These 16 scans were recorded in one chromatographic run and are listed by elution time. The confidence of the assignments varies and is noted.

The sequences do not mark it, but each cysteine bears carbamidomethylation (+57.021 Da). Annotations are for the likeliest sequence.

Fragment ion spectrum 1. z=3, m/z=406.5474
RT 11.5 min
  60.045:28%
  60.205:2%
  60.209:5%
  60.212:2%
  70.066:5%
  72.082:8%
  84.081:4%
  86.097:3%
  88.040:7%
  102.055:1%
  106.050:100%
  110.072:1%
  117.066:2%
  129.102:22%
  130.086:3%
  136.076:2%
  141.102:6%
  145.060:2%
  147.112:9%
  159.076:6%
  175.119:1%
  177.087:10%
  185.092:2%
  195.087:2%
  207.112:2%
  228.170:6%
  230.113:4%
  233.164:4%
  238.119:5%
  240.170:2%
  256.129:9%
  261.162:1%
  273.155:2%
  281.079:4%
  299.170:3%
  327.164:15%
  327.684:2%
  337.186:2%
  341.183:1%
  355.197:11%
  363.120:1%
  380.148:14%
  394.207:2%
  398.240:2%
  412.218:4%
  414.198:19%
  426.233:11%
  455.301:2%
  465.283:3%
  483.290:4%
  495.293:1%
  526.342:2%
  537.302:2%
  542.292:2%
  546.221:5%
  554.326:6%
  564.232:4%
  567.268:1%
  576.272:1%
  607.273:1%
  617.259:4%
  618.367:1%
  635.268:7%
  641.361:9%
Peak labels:
ion	m/z
a1	60.045
imm P	70.066
imm V	72.082
b2	159.076
y1	175.119
b3-H2O	238.119
b3	256.129
internal-AVQ	299.170
internal-APSA	327.164
y7-NH3++	394.207
b5	414.198
Potential peptides:
1) SAPSAPAVQSFR (confidence 85%)
2) something else (confidence 15%)

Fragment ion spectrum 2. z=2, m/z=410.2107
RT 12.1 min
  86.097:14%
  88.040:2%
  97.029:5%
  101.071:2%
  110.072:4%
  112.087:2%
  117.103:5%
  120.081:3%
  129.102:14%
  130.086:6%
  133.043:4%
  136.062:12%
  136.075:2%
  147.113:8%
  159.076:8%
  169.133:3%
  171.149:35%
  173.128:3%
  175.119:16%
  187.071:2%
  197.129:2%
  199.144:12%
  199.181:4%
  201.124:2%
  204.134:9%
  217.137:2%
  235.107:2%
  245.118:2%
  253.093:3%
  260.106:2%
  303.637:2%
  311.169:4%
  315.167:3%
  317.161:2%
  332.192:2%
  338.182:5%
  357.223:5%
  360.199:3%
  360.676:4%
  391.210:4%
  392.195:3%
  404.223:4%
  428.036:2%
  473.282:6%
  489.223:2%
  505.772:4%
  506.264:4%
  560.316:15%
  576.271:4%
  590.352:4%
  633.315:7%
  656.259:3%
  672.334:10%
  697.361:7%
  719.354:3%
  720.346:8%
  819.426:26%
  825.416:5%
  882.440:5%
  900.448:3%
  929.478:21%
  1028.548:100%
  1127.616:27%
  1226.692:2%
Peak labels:
ion	m/z
imm R-NH3	112.087
imm C(cam)	133.043
y1	175.119
b2	260.106
y7++	360.676
y4	404.223
y6	560.316
y7	720.346
Potential peptides:
1) VCGVSAAR (confidence 90%)

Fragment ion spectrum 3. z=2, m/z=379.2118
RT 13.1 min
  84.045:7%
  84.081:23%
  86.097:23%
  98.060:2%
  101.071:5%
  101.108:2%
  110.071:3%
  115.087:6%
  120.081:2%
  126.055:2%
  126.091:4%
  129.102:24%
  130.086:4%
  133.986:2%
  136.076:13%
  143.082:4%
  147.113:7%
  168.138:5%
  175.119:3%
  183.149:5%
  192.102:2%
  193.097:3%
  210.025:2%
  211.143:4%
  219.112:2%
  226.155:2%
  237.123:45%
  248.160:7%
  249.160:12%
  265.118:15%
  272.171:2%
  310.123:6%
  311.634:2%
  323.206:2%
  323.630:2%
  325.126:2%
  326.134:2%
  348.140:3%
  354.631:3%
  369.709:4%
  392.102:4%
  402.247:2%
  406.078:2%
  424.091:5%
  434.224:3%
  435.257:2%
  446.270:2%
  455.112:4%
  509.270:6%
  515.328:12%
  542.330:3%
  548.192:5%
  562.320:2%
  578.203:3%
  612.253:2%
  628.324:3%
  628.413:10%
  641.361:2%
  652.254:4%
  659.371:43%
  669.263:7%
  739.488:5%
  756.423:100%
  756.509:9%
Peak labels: -
Potential peptides: no reliable match

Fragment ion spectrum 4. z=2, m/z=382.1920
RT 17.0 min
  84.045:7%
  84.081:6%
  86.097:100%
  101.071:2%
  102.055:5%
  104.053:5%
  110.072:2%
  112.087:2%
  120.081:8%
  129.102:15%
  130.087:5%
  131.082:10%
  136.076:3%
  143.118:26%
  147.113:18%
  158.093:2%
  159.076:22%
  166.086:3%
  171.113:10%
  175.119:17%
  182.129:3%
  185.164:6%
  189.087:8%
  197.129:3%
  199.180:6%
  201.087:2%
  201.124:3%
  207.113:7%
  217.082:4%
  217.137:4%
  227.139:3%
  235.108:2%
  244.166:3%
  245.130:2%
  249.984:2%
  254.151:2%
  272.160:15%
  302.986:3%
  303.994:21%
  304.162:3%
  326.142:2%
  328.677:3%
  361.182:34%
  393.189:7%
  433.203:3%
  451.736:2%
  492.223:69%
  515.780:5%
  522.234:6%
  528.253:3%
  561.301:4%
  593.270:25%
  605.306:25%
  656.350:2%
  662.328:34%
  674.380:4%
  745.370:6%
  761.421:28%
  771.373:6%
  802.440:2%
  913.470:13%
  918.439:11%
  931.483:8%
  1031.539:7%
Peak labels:
ion	m/z
imm E-H2O	84.045
imm L/I	86.097
imm E	102.055
imm M	104.053
imm R-NH3	112.087
a2	131.082
internal-GL-CO	143.118
y1-NH3	158.093
b2	159.076
internal-GL	171.113
y1	175.119
internal-LM-CO	217.137
a3	244.166
internal-LM	245.130
b3-H2O	254.151
b3	272.160
y2	304.162
y3	361.182
y4	492.223
y5	605.306
y6	662.328
Potential peptides:
1) TGLMGER (confidence 99%)

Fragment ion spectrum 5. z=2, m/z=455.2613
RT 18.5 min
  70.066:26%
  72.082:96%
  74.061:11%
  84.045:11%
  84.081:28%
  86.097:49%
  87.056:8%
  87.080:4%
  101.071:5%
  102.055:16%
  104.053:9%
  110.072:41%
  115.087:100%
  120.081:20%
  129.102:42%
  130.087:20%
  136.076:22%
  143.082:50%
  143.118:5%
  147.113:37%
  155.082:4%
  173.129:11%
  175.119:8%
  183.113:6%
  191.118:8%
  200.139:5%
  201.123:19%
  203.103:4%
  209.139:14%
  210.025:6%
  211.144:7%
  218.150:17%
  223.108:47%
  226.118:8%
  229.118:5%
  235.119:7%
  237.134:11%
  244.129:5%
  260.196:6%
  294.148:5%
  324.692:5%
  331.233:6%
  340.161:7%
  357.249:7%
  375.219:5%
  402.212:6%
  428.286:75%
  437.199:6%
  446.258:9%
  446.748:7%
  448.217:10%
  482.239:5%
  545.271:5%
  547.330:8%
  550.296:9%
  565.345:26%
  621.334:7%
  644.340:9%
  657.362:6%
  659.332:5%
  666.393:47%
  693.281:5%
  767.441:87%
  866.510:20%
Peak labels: -
Potential peptides: none found

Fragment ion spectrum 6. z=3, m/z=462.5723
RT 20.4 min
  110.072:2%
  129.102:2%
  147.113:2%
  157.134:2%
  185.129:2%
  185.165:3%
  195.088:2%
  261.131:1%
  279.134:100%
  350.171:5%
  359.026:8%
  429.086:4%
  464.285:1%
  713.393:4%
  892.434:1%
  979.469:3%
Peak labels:
ion	m/z
imm H	110.072
y1-H2O	129.102
y1	147.113
a2	185.165
y7	892.434
y8	979.469
Potential peptides:
1) VIGHSMQNCVLK (confidence 90%)

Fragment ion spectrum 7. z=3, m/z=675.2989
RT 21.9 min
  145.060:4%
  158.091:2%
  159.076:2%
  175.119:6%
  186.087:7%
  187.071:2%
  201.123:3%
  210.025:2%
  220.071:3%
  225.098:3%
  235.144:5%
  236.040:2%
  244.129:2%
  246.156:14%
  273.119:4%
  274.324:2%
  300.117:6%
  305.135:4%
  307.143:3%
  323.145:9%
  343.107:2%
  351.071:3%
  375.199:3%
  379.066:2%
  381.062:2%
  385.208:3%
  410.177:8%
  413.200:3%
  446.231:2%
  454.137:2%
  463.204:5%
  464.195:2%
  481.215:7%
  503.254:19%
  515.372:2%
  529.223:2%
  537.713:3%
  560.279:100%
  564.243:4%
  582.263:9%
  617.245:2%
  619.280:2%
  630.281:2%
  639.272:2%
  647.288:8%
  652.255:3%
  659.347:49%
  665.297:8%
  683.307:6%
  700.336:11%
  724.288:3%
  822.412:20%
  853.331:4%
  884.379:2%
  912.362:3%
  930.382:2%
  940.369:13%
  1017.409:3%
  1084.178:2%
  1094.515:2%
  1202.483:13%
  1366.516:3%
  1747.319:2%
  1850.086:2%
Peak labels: -
Potential peptides: no confident match

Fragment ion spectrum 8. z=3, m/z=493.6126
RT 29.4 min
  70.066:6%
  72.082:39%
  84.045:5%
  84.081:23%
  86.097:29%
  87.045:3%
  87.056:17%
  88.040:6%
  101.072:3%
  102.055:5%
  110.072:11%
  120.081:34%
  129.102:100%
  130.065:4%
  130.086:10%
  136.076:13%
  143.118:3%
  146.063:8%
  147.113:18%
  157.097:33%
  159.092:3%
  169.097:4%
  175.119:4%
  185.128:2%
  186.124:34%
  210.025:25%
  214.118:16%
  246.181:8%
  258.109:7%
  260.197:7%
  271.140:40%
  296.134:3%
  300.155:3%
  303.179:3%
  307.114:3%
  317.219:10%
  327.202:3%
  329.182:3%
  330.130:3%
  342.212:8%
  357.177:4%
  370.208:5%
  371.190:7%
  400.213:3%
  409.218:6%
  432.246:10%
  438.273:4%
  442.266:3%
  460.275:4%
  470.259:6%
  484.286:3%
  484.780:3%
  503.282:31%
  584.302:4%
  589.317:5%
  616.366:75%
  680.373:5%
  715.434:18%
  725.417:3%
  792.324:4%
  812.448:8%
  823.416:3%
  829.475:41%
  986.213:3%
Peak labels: -
Potential peptides: no reliable match

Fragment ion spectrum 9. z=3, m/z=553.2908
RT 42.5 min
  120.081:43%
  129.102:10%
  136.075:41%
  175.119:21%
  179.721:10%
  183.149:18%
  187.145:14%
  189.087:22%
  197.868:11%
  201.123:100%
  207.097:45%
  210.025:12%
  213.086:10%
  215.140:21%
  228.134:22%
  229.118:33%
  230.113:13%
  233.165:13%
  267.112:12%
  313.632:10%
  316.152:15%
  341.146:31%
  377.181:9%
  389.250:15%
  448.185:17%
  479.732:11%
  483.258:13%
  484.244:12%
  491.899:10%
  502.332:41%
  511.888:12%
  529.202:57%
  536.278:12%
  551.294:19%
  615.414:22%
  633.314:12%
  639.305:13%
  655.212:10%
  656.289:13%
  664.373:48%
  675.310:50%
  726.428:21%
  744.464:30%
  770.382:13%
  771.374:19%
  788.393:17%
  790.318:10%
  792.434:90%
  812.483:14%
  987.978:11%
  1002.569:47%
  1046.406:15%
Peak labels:
ion	m/z
imm F	120.081
y1	175.119
a2	201.123
b2	229.118
b3	316.152
internal-PDQ	341.146
internal-TQF	377.181
y4	551.294
b6	656.289
y5	664.373
y6	792.434
y8	1002.569
Potential peptides:
1) DLSPDQPIQLTQFR (confidence 99%)

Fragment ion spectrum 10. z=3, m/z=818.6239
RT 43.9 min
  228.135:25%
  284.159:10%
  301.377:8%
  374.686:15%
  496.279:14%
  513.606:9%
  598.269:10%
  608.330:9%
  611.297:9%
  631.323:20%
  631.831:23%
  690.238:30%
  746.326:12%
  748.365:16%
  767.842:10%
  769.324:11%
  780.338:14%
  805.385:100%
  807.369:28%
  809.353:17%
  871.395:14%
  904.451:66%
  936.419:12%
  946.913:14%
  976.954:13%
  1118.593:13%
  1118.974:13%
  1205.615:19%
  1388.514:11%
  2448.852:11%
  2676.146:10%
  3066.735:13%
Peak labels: -
Potential peptides: unassigned

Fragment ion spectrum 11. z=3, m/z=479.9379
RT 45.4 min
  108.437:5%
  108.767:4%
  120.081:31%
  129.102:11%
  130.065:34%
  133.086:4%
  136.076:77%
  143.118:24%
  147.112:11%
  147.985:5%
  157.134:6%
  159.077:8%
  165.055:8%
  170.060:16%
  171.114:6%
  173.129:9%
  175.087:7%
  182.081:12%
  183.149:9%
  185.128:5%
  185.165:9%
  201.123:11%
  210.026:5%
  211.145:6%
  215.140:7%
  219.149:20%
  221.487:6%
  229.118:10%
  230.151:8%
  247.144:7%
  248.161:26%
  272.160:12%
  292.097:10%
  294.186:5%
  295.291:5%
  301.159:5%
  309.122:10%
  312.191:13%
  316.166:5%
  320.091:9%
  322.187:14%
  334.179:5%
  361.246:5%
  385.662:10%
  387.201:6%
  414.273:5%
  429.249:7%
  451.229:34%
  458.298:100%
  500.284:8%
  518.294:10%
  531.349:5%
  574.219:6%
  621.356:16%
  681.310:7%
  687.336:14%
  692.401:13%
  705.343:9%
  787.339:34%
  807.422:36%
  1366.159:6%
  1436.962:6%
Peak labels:
ion	m/z
imm F	120.081
y1-H2O	129.102
imm Y	136.076
y1	147.112
internal-LA-CO	157.134
internal-SL-CO	173.129
internal-PL-CO	183.149
internal-LA	185.128
internal-SL	201.123
internal-PL	211.145
internal-LT	215.140
a2	219.149
internal-ID	229.118
y2-H2O	230.151
b2	247.144
y2	248.161
internal-SLA	272.160
internal-PLT	312.191
b3-H2O	316.166
b3	334.179
y3	361.246
b4-H2O	429.249
y4	458.298
b5-H2O	500.284
b5	518.294
y5	621.356
y6	692.401
y7	807.422
Potential peptides:
1) FVSLAIDAYPLTK (confidence 99%)

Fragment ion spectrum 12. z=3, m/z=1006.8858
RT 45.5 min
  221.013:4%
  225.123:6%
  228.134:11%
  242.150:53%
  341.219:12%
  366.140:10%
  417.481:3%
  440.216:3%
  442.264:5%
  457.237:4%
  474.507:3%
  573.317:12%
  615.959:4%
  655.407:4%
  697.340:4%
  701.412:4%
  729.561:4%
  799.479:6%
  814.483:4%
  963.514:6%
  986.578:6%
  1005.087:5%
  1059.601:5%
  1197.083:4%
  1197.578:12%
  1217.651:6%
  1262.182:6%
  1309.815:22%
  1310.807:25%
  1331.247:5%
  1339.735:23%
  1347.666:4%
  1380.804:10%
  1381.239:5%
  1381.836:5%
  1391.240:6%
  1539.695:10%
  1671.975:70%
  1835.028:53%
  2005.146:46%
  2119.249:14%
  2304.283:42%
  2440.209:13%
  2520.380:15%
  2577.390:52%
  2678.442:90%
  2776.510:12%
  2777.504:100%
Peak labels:
ion	m/z
b2-NH3	225.123
internal-QV	228.134
b2	242.150
b3	341.219
b4	442.264
y5	573.317
y12++	655.407
b7-H2O	697.340
y6	701.412
y7	814.483
y9	986.578
y20++	1059.601
y12	1309.815
y26++	1339.735
b13	1347.666
y16	1671.975
y17	1835.028
y19	2005.146
y22	2304.283
y24	2520.380
y25	2577.390
y26	2678.442
y27	2777.504
Potential peptides:
1) IQVTGSEGELGIYPGHAPLLTAIKPGMIR (confidence 99%)

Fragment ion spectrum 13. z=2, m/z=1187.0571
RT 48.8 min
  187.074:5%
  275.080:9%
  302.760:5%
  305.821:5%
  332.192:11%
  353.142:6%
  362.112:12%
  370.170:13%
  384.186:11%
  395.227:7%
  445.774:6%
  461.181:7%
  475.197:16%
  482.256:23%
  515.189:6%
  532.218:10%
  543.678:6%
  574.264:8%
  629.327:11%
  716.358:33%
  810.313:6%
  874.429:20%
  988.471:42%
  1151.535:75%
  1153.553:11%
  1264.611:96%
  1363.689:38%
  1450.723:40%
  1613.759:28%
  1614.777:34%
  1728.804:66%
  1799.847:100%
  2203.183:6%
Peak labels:
ion	m/z
internal-NC	275.080
internal-SNC	362.112
y3	395.227
internal-SNCV	461.181
b4	475.197
y4	482.256
b5	574.264
y5	629.327
y6	716.358
y8	874.429
y9	988.471
y10	1151.535
y11	1264.611
y12	1363.689
y13	1450.723
y15	1728.804
y16	1799.847
Potential peptides:
1) ISNCVADYSVLYNSASFSTFK (confidence 99%)

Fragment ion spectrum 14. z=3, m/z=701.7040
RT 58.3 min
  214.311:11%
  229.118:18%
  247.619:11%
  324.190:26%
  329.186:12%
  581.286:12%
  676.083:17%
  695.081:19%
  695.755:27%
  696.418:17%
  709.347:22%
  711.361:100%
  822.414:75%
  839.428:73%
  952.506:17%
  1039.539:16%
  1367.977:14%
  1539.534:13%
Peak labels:
ion	m/z
internal-VE	229.118
b3	324.190
b5	581.286
b6	709.347
y7	711.361
y8	839.428
y9	952.506
y10	1039.539
Potential peptides:
1) (-17.03)-QLVEQQILESIQGSGTYVK (confidence 90%)

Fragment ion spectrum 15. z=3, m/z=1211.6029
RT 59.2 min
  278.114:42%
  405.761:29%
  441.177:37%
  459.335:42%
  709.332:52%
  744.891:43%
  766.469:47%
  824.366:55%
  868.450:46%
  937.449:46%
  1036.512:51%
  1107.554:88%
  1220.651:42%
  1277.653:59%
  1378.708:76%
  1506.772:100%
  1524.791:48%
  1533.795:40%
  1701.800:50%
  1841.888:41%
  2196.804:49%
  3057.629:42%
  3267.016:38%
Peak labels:
ion	m/z
b2	278.114
b3	441.177
y6	709.332
y14-H2O++	744.891
y7	824.366
y8	937.449
y9	1036.512
y10	1107.554
y11	1220.651
y12	1277.653
y13	1378.708
y14	1506.772
b14	1701.800
Potential peptides:
1) YNYEPLTQDHVDILGPLSAQTGIAVLDMCASLK (confidence 90%)

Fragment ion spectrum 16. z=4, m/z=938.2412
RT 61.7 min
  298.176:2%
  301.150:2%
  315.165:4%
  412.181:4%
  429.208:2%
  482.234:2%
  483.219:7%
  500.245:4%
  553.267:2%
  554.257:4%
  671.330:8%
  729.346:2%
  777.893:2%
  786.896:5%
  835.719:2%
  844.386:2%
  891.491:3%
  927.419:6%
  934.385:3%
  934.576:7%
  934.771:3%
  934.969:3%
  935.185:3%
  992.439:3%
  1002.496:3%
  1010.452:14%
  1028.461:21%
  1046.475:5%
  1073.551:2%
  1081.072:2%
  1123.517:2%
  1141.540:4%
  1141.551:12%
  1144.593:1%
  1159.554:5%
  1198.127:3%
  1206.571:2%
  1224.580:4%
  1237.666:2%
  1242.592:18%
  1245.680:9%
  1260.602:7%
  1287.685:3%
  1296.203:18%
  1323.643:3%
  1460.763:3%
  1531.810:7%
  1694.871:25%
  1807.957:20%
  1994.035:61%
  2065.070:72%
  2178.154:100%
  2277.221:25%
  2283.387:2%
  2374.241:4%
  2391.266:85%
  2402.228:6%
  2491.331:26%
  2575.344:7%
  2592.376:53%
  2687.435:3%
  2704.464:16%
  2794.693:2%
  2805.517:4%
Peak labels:
ion	m/z
b3	301.150
internal-TVN	315.165
b4-NH3	412.181
b4	429.208
b5-H2O	482.234
b5-NH3	483.219
b5	500.245
b6-H2O	553.267
b6-NH3	554.257
b8	729.346
b9	844.386
y6	891.491
b10-H2O	927.419
b11-H2O	1028.461
b11	1046.475
y18-NH3++	1081.072
b12-H2O	1141.551
b12	1159.554
b13-H2O	1242.592
y21++	1245.680
b13	1260.602
y22-NH3++	1287.685
y22++	1296.203
y12	1460.763
y13	1531.810
y14	1694.871
y15	1807.957
y16	1994.035
y17	2065.070
y18	2178.154
y19	2277.221
y20-NH3	2374.241
y20	2391.266
y23	2704.464
y24	2805.517
Potential peptides:
1) QTAQAAGTDTTITVNVLAWLYAAVINGDRWFLNR (confidence 99%)

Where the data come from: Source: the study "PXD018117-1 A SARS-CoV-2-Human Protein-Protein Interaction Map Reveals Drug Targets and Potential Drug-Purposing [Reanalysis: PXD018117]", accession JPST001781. Peptides were produced with trypsin as the protease. Instrument for these spectra: Q Exactive Plus.